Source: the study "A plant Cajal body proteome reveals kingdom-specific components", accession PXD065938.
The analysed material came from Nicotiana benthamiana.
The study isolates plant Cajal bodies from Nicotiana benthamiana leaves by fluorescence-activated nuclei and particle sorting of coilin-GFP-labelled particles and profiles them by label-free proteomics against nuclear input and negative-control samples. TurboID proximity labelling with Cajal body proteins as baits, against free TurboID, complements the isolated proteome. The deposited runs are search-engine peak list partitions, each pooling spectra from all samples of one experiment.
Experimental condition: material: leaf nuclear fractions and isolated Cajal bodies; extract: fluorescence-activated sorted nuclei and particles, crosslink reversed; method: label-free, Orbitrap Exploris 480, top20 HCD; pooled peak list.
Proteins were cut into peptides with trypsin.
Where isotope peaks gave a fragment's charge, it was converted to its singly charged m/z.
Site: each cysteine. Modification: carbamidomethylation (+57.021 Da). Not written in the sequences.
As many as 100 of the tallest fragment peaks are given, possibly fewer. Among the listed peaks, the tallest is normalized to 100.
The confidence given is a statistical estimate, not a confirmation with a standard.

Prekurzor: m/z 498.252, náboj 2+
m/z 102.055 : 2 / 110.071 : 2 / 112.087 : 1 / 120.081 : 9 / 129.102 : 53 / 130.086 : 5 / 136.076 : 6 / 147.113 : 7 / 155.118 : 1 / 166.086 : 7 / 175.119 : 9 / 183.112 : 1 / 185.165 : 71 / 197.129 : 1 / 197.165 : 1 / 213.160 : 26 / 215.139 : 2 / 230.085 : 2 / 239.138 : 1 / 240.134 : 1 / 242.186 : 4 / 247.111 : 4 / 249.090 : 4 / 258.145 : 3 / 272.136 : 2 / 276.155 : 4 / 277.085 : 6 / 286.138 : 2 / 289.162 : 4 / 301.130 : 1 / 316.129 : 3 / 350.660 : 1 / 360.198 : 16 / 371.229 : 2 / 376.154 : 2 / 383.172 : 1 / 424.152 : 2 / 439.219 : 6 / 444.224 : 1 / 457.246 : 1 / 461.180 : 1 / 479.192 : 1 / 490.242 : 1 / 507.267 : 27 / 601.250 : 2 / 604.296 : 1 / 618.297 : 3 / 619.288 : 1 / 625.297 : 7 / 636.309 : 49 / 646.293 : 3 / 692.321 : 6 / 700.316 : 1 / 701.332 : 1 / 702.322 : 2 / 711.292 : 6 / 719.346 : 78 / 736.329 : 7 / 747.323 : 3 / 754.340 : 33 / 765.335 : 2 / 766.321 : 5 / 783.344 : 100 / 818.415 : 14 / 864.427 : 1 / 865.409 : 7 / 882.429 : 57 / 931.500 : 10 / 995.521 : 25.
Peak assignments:
- 102.055: imm. E
- 112.087: imm. R-NH3
- 120.081: imm. F
- 175.119: y1
- 185.165: a2
- 213.160: b2
- 247.111: internal VM(+15.99)
- 249.090: internal M(+15.99)E-CO
- 272.136: y2-NH3
- 277.085: internal M(+15.99)E
- 289.162: y2
- 360.198: b3
- 376.154: internal VM(+15.99)E
- 383.172: y6-H2O²⁺
- 424.152: internal M(+15.99)EF
- 490.242: y4-NH3
- 507.267: y4
- 618.297: b5-H2O
- 619.288: y5-NH3
- 636.309: b5
- 719.346: y6-CH4SO
- 765.335: y6-H2O
- 766.321: y6-NH3
- 783.344: y6
- 818.415: y7-CH4SO
Top hit: LVM(+15.99)EFANR
Probability correct: 0.99
Modifications: oxidation on M3; Molecular formula: C43H70N12O13S; Backbone bonds with an ion: 6 of 7; Measured neutral mass: 994.489 Da; Residues whose order the peaks leave open: L1-V2